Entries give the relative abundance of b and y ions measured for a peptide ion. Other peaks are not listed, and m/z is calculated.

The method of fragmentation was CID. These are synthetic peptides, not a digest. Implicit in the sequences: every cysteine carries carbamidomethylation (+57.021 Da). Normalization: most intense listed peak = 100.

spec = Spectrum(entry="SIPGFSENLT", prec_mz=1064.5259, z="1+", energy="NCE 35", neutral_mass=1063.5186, mass_to_charge=[298.176, 347.193, 476.235, 502.266, 563.267, 589.298, 710.336, 718.341, 767.357, 832.384, 864.410, 945.468, 977.494], rel=[1, 1, 1, 1, 1, 1, 1, 1, 1, 5, 100, 17, 1], label=["b3", "y3", "y4", "b5", "y5", "b6", "y6", "b7", "y7", "b8", "y8", "b9", "y9"])

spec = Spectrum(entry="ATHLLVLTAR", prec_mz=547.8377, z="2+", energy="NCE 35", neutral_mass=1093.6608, mass_to_charge=[173.092, 175.119, 246.156, 310.151, 318.197, 347.204, 423.235, 425.263, 460.288, 461.795, 512.319, 536.319, 559.356, 635.388, 672.440, 748.472, 785.524, 849.519, 920.556, 922.583, 1023.631], rel=[1, 3, 6, 20, 1, 13, 29, 1, 27, 100, 6, 23, 38, 17, 64, 13, 36, 5, 2, 5, 1], label=["b2", "y1", "y2", "b3", "b6^2", "y3", "b4", "b8^2", "y4", "y8^2", "y9^2", "b5", "y5", "b6", "y6", "b7", "y7", "b8", "b9", "y8", "y9"])

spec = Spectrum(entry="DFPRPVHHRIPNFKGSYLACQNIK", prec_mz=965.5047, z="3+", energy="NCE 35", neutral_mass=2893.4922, mass_to_charge=[360.155, 367.187, 374.240, 423.729, 425.222, 493.751, 502.298, 516.257, 571.802, 577.287, 613.309, 628.344, 641.335, 662.329, 676.870, 712.378, 733.366, 771.890, 807.426, 820.417, 846.450, 849.437, 871.474, 876.959, 899.984, 943.500, 955.009, 986.495, 1009.514, 1023.539, 1025.032, 1081.574, 1092.068, 1096.546, 1117.093, 1141.602, 1153.567, 1190.129, 1197.108, 1255.681, 1261.137, 1281.662, 1316.706, 1318.159, 1352.733, 1428.730, 1466.776, 1542.773, 1639.826, 1741.940, 1752.910], rel=[4, 1, 9, 1, 2, 10, 5, 16, 45, 1, 3, 32, 1, 24, 6, 13, 32, 8, 30, 27, 32, 41, 84, 14, 29, 28, 24, 11, 21, 32, 41, 66, 14, 5, 84, 6, 46, 100, 18, 3, 82, 16, 1, 81, 7, 4, 1, 1, 10, 1, 6], label=["b3", "y6^2", "y3", "y7^2", "b7^2", "b8^2", "y4", "b4", "b9^2", "y10^2", "b5", "b10^2", "y11^2", "y5", "b11^2", "b6", "y6", "y13^2", "b13^2", "y14^2", "y7", "b7", "b14^2", "y15^2", "b15^2", "b16^2", "y16^2", "b8", "y8", "y17^2", "b17^2", "b18^2", "y18^2", "y9", "b19^2", "y19^2", "y10", "y20^2", "b20^2", "b10", "b21^2", "y11", "y22^2", "b22^2", "b11", "y12", "b12", "y13", "y14", "b14", "y15"])

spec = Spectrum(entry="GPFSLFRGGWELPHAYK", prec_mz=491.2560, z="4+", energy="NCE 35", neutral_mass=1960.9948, mass_to_charge=[147.113, 155.081, 173.429, 191.110, 243.475, 259.640, 286.489, 302.150, 308.166, 310.176, 348.515, 364.708, 367.522, 381.213, 386.529, 389.182, 403.221, 429.229, 438.563, 460.243, 487.586, 502.266, 518.272, 522.269, 525.281, 527.937, 550.780, 553.283, 579.291, 605.970, 615.325, 617.804, 635.665, 649.334, 657.341, 674.346, 728.409, 730.875, 787.417, 791.402, 805.436, 826.920, 830.933, 857.452, 904.468, 908.452, 1043.531, 1105.558, 1157.574, 1234.600], rel=[1, 18, 5, 1, 3, 6, 1, 22, 32, 3, 1, 28, 6, 7, 1, 13, 11, 11, 11, 4, 1, 8, 8, 6, 100, 4, 6, 6, 27, 5, 81, 16, 5, 3, 11, 5, 10, 31, 35, 1, 1, 2, 20, 5, 1, 1, 1, 1, 1, 1], label=["y1", "b2", "y4^3", "y3^2", "y6^3", "y4^2", "y7^3", "b3", "y5^2", "y2", "y8^3", "y6^2", "y9^3", "y3", "y10^3", "b4", "b7^2", "y7^2", "y11^3", "b9^2", "y12^3", "b5", "y4", "y8^2", "y13^3", "b14^3", "y9^2", "b10^2", "y10^2", "b16^3", "y5", "b11^2", "y16^3", "b6", "y11^2", "b12^2", "y6", "y12^2", "y13^2", "b14^2", "b7", "b15^2", "y14^2", "y7", "y15^2", "b16^2", "y8", "b10", "y10", "b11"])

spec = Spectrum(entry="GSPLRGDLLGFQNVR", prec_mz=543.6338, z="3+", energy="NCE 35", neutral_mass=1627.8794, mass_to_charge=[175.119, 242.114, 256.153, 258.648, 274.187, 284.664, 332.182, 342.177, 355.198, 360.693, 388.230, 398.719, 417.235, 455.261, 473.777, 483.772, 511.299, 516.289, 557.306, 559.801, 568.320, 621.336, 637.852, 663.357, 678.357, 683.347, 694.394, 720.379, 727.891, 742.920, 796.431, 833.463, 909.515, 946.547, 966.537, 1113.605, 1118.595, 1241.664], rel=[3, 1, 1, 5, 4, 1, 17, 1, 1, 30, 24, 9, 24, 78, 4, 18, 4, 45, 16, 1, 2, 20, 2, 25, 4, 5, 4, 100, 11, 54, 14, 5, 22, 1, 7, 1, 1, 1], label=["y1", "b3", "b5^2", "y4^2", "y2", "b6^2", "y5^2", "b7^2", "b4", "y6^2", "y3", "b8^2", "y7^2", "b9^2", "y8^2", "b10^2", "b5", "y4", "b11^2", "y10^2", "b6", "b12^2", "y11^2", "y5", "b13^2", "b7", "y12^2", "y6", "b14^2", "y13^2", "b8", "y7", "b9", "y8", "b10", "b11", "y10", "b12"])

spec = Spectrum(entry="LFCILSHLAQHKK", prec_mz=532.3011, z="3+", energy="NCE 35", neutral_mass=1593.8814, mass_to_charge=[261.160, 275.208, 306.185, 362.727, 412.267, 421.190, 431.256, 436.228, 474.772, 492.770, 534.274, 540.325, 587.856, 592.318, 611.362, 647.359, 660.848, 667.872, 724.446, 724.895, 734.391, 741.406, 861.505, 871.449, 948.537, 984.534, 1055.571, 1061.621, 1183.629, 1320.688], rel=[6, 1, 1, 1, 1, 4, 7, 1, 5, 1, 1, 1, 16, 1, 2, 1, 1, 100, 4, 4, 1, 19, 1, 1, 1, 1, 1, 1, 1, 1], label=["b2", "y2", "y5^2", "y6^2", "y3", "b3", "y7^2", "b7^2", "y8^2", "b8^2", "b4", "y4", "y10^2", "b10^2", "y5", "b5", "b11^2", "y11^2", "y6", "b12^2", "b6", "y12^2", "y7", "b7", "y8", "b8", "b9", "y9", "b10", "b11"])

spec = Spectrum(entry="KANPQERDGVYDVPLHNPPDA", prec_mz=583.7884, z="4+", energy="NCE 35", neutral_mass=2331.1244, mass_to_charge=[200.139, 205.082, 206.121, 270.150, 275.484, 302.135, 314.182, 325.648, 334.672, 382.190, 399.187, 411.235, 412.722, 458.553, 470.236, 480.251, 491.576, 498.746, 513.230, 537.764, 539.294, 555.606, 561.621, 598.620, 619.296, 629.812, 641.306, 650.289, 668.336, 668.830, 673.657, 687.326, 697.341, 710.024, 711.671, 735.350, 736.860, 754.854, 763.373, 785.386, 824.437, 860.426, 897.426, 910.458, 939.464, 959.495, 961.456, 967.479, 996.486, 1064.532, 1074.521, 1095.554, 1102.522, 1258.617, 1336.653], rel=[1, 1, 1, 1, 1, 3, 1, 1, 1, 1, 10, 1, 1, 6, 2, 8, 8, 4, 5, 2, 14, 9, 14, 2, 1, 2, 1, 3, 1, 8, 4, 69, 4, 15, 6, 5, 100, 6, 5, 1, 1, 33, 1, 2, 1, 1, 1, 2, 1, 1, 1, 1, 1, 1, 1], label=["b2", "y2", "b4^2", "b5^2", "b7^3", "y3", "b3", "y6^2", "b6^2", "y7^2", "y4", "b4", "b7^2", "b12^3", "b8^2", "y9^2", "b13^3", "b9^2", "y5", "y10^2", "b5", "y15^3", "b15^3", "y16^3", "y11^2", "b11^2", "y17^3", "y6", "b6", "y12^2", "y18^3", "b12^2", "y13^2", "b19^3", "y19^3", "y20^3", "b13^2", "y14^2", "y7", "b14^2", "b7", "y8", "y16^2", "b16^2", "b8", "y9", "y17^2", "b17^2", "b9", "b19^2", "y10", "b10", "y20^2", "b11", "y12"])

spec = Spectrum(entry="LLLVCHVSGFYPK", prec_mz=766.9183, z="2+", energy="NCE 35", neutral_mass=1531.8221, mass_to_charge=[227.175, 244.166, 340.259, 349.679, 407.229, 418.247, 439.328, 467.743, 490.273, 547.758, 554.297, 597.292, 599.359, 611.319, 645.339, 653.834, 693.866, 698.351, 710.376, 736.417, 797.419, 835.486, 922.518, 934.478, 979.539, 1094.509, 1126.608, 1193.577, 1289.671, 1306.661, 1386.724, 1419.745], rel=[9, 17, 18, 1, 19, 1, 7, 5, 1, 12, 7, 34, 5, 17, 4, 100, 3, 48, 20, 21, 28, 27, 13, 55, 4, 94, 31, 30, 55, 14, 1, 1], label=["b2", "y2", "b3", "y6^2", "y3", "b7^2", "b4", "y8^2", "b9^2", "y9^2", "y4", "y10^2", "b5", "y5", "b11^2", "y11^2", "b12^2", "y6", "y12^2", "b6", "y7", "b7", "b8", "y8", "b9", "y9", "b10", "y10", "b11", "y11", "b12", "y12"])

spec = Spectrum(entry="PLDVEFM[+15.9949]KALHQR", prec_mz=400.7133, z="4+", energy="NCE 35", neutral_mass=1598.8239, mass_to_charge=[147.417, 152.092, 175.119, 185.112, 208.791, 211.144, 220.622, 251.489, 277.164, 300.501, 303.178, 312.682, 326.171, 376.730, 392.538, 425.239, 425.561, 433.225, 440.236, 450.248, 475.911, 488.744, 501.598, 523.782, 524.263, 553.320, 554.282, 580.805, 588.303, 624.358, 637.837, 649.334, 695.351, 701.350, 713.363, 751.893, 752.453, 848.386, 976.481, 1047.518], rel=[4, 1, 23, 5, 1, 53, 13, 1, 9, 6, 40, 9, 43, 31, 34, 69, 69, 24, 21, 40, 4, 4, 100, 80, 80, 10, 45, 9, 66, 8, 32, 1, 16, 7, 1, 1, 3, 1, 1, 1], label=["y3^3", "y2^2", "y1", "y4^3", "y5^3", "b2", "y3^2", "y6^3", "y4^2", "y7^3", "y2", "y5^2", "b3", "y6^2", "y9^3", "b4", "y10^3", "b11^3", "y3", "y7^2", "b12^3", "b8^2", "y12^3", "y8^2", "b9^2", "y4", "b5", "b10^2", "y9^2", "y5", "y10^2", "b11^2", "y11^2", "b6", "b12^2", "y12^2", "y6", "b7", "b8", "b9"])

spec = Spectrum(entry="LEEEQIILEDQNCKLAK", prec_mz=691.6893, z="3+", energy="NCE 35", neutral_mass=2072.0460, mass_to_charge=[218.150, 230.168, 243.134, 310.183, 331.234, 367.205, 372.177, 431.234, 459.329, 488.748, 501.219, 553.269, 609.811, 619.360, 629.278, 666.353, 722.895, 733.403, 742.362, 786.924, 851.446, 855.446, 861.461, 871.917, 915.967, 928.459, 963.977, 968.530, 976.488, 980.488, 1097.573, 1105.531, 1212.599, 1218.615, 1331.699, 1340.658, 1444.783, 1614.732, 1742.827], rel=[1, 1, 7, 1, 1, 1, 1, 1, 1, 1, 1, 2, 5, 1, 1, 8, 6, 1, 1, 8, 12, 1, 1, 1, 100, 1, 1, 1, 1, 16, 1, 1, 1, 1, 1, 1, 1, 1, 1], label=["y2", "y4^2", "b2", "y5^2", "y3", "y6^2", "b3", "y7^2", "y4", "y8^2", "b4", "y9^2", "y10^2", "y5", "b5", "y11^2", "y12^2", "y6", "b6", "y13^2", "y14^2", "b7", "y7", "b14^2", "y15^2", "b15^2", "b16^2", "b8", "y8", "y16^2", "b9", "y9", "b10", "y10", "y11", "b11", "y12", "b13", "b14"])

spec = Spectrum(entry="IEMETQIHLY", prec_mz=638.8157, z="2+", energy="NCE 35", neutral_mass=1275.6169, mass_to_charge=[182.081, 243.134, 295.165, 337.187, 374.174, 387.711, 432.224, 452.232, 491.737, 503.217, 517.752, 545.308, 548.279, 582.274, 604.265, 673.367, 732.323, 774.414, 845.407, 903.457, 982.466, 1034.498, 1095.550, 1163.540], rel=[1, 43, 6, 1, 8, 1, 28, 1, 7, 12, 22, 27, 46, 11, 7, 14, 13, 30, 14, 26, 10, 100, 7, 3], label=["y1", "b2", "y2", "y5^2", "b3", "y6^2", "y3", "y7^2", "b8^2", "b4", "y8^2", "y4", "b9^2", "y9^2", "b5", "y5", "b6", "y6", "b7", "y7", "b8", "y8", "b9", "y9"])

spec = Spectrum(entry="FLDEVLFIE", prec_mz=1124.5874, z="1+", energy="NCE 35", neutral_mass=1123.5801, mass_to_charge=[376.187, 408.213, 505.229, 521.297, 604.298, 620.365, 717.382, 749.408, 864.435, 864.450, 977.519, 977.534], rel=[2, 2, 2, 3, 7, 3, 21, 8, 71, 71, 100, 100], label=["b3", "y3", "b4", "y4", "b5", "y5", "b6", "y6", "y7", "b7", "y8", "b8"])

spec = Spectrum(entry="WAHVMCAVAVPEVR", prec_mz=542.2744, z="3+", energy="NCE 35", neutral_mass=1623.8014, mass_to_charge=[175.119, 198.095, 202.119, 250.645, 274.187, 300.179, 313.149, 335.698, 385.232, 393.165, 395.183, 403.230, 428.683, 478.217, 494.251, 500.283, 513.736, 563.270, 566.286, 599.351, 625.292, 670.388, 676.318, 684.350, 725.852, 769.457, 785.322, 840.494, 856.359, 955.428, 1026.465, 1125.533], rel=[1, 1, 1, 16, 2, 6, 1, 4, 8, 3, 3, 3, 8, 52, 2, 100, 90, 57, 1, 21, 1, 37, 4, 2, 1, 4, 3, 1, 8, 5, 15, 3], label=["y1", "b3^2", "y3^2", "y4^2", "y2", "y5^2", "b5^2", "y6^2", "y7^2", "b6^2", "b3", "y3", "b7^2", "b8^2", "b4", "y4", "b9^2", "b10^2", "y10^2", "y5", "b5", "y6", "b12^2", "y12^2", "b13^2", "y7", "b6", "y8", "b7", "b8", "b9", "b10"])